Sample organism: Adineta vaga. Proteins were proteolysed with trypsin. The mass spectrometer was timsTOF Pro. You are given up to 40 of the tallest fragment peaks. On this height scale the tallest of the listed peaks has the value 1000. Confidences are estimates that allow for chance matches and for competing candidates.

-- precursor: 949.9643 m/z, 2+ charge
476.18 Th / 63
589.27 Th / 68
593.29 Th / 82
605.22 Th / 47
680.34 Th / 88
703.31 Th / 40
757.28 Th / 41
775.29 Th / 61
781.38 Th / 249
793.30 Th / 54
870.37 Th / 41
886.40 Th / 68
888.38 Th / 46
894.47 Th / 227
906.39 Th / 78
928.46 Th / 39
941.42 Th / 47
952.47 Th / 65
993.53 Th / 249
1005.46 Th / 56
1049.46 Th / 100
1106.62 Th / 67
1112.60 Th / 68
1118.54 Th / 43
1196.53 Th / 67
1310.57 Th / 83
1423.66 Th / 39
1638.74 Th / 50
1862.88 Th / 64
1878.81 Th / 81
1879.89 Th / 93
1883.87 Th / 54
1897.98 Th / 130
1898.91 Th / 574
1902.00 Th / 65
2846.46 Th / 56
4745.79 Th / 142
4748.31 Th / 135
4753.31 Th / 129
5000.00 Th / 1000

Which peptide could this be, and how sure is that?
ISDC(+57.02)ESTIVITSDFGVR (near certain)

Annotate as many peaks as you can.
476.18	b4
605.22	b5
680.34	y6
775.29	b7-18
781.38	y7
793.30	b7
888.38	b8-18
894.47	y8
906.39	b8
993.53	y9
1005.46	b9
1106.62	y10
1118.54	b10
1898.91	p